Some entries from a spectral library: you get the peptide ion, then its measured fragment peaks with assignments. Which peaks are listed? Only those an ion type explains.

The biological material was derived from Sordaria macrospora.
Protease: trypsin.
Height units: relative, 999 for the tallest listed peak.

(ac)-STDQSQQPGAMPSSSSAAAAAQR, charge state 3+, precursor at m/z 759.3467
1103.544 999 = y12+
587.328 202 = y6+
919.456 182 = y10+
226.118 155 = internal-QP
516.286 151 = y5+
817.328 143 = b7+
561.217 133 = b5+
658.367 129 = y7+
1006.492 118 = y11+
832.434 100 = y9+
357.158 93 = internal-PGAM
745.400 91 = y8+
345.139 83 = internal-TDQ
445.251 77 = y4+
474.184 70 = b4+
1085.525 65 = y12-H2O+
327.131 64 = internal-TDQ-H2O
1459.678 60 = y16+
1234.567 57 = y13+
175.119 56 = y1+
328.115 53 = b3-H2O+
185.092 53 = internal-PS
344.157 50 = internal-QSQ
374.215 49 = y3+
543.205 48 = b5-H2O+
213.087 47 = b2-H2O+
217.082 43 = internal-TD
216.096 32 = internal-QS
800.311 30 = b7-NH3+
346.125 26 = b3+
689.277 26 = b6+
552.268 23 = y12++
849.410 22 = y18-H2O++
157.097 21 = internal-PS-CO
244.093 20 = internal-DQ
799.320 19 = b7-H2O+
671.262 19 = b6-H2O+
456.171 17 = b4-H2O+
730.348 16 = y16++
359.156 14 = internal-PSSS
167.081 13 = internal-PS-H2O
Confidence: 99%

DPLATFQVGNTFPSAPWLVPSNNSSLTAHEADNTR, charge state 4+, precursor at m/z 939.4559
1713.787 999 = y16+
2209.063 317 = y20+
1812.858 224 = y17+
397.222 219 = internal-PWL
284.139 144 = internal-PW
1696.765 118 = y16-NH3+
1144.563 108 = b11+
2464.184 102 = y23+
872.451 102 = b8+
1126.552 88 = b11-H2O+
1014.461 78 = y9+
1273.613 71 = b12-H2O+
496.292 69 = internal-PWLV
842.376 67 = y7+
1925.921 63 = y18+
773.383 55 = b7+
1291.638 55 = b12+
913.409 50 = y8+
1616.732 48 = y15+
390.210 47 = y3+
705.314 45 = y6+
576.272 35 = y5+
326.172 34 = b3+
498.255 33 = b5+
652.343 26 = internal-PSAPWL
627.313 25 = b6-H2O+
1214.573 24 = y11+
1546.750 23 = b15+
2112.002 23 = y19+
2192.035 20 = y20-NH3+
1301.613 20 = y12+
1043.514 19 = b10+
929.481 17 = b9+
1415.646 16 = y13+
1794.847 16 = y17-H2O+
645.323 14 = b6+
480.246 14 = b5-H2O+
854.436 13 = b8-H2O+
848.384 12 = y16-H2O++
505.236 11 = y4+
300.171 11 = internal-WL
1109.524 10 = y10-H2O+
2280.101 10 = y21+
Confidence: 99%

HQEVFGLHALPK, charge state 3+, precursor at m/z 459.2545
110.072 999 = imm(H)
1019.503 816 = b9+
474.737 624 = b8++
811.409 425 = b7+
244.165 410 = y2+
129.102 410 = y1-H2O+
120.081 385 = imm(F)
565.345 324 = y5+
494.235 218 = b4+
147.113 204 = y1+
1132.586 189 = b10+
698.324 169 = b6+
266.124 134 = b2+
130.086 128 = y1-NH3+
322.186 123 = internal-LHA
395.168 121 = b3+
735.451 114 = y7+
226.155 95 = y2-H2O+
783.415 91 = a7+
209.104 89 = internal-HA
428.286 86 = y4+
249.096 78 = b2-NH3+
441.765 73 = y8++
379.207 72 = internal-GLHA
377.153 68 = b3-H2O+
357.251 54 = y3+
248.112 50 = b2-H2O+
258.109 44 = internal-QE
794.381 43 = b7-NH3+
101.107 26 = imm(K)
Confidence: 99%

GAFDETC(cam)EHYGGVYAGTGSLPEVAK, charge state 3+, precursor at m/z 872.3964
958.520 999 = y10+
543.314 968 = y5+
800.449 573 = y8+
1029.555 484 = y11+
1424.562 315 = b13+ M+1
1324.498 298 = b12+
940.512 293 = y10-H2O+
1423.571 286 = b13+
1192.631 275 = y12+
901.498 250 = y9+
743.427 195 = y7+
263.104 192 = internal-FD
227.102 148 = internal-PE
326.169 140 = internal-PEV
1011.543 121 = y11-H2O+
218.149 112 = y2+
1267.472 101 = b11+
656.402 101 = y6+
207.112 97 = internal-YA-CO
235.108 95 = internal-YA
317.218 86 = y3+
397.208 76 = internal-PEVA
1174.598 69 = y12-H2O+
391.161 67 = b4+
1162.019 65 = y22-NH3++
1210.442 57 = b10+
276.134 55 = b3+
1039.990 38 = y20-NH3++
292.130 31 = internal-YAG
1047.377 29 = b9+
1249.451 28 = b11-H2O+
1170.536 27 = y22++
392.145 26 = internal-FDE
Confidence: 99%